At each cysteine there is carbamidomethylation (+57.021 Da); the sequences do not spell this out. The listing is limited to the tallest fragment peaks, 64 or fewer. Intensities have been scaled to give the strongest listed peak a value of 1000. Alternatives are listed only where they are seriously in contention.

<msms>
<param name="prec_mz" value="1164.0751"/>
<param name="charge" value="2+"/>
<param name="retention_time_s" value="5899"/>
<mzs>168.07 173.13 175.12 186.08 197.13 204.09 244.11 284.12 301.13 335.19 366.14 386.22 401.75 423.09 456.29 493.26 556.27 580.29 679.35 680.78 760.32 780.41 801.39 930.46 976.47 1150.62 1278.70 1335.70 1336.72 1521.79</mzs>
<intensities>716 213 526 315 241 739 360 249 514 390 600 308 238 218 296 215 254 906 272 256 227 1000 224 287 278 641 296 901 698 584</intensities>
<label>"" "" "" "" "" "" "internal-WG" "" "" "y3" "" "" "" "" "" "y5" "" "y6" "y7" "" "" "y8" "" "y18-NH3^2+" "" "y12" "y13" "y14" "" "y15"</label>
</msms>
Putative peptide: TAMFFAHWGQGTLVTVSSASTK - 0.90
Mods: none; Calculated mass: 2326.1416 Da; Share of listed intensity explained: 45%; Measured neutral mass: 2326.136 Da; Cleavage: one end was not made by the enzyme; Residues whose order the peaks leave open: T1-H7, G11-V14, S18-A19, S20-K22

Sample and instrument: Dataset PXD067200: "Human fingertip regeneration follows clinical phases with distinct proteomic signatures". Organism: Homo sapiens. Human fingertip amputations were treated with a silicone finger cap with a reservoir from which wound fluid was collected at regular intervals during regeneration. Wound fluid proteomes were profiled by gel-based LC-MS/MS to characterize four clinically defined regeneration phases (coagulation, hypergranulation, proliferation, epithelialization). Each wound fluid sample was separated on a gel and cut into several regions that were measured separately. Sample details: material: wound fluid; clinical group: fingertip amputation wound; treatment: silicone finger cap. The peptides result from digestion with trypsin. Recorded on Q Exactive HF.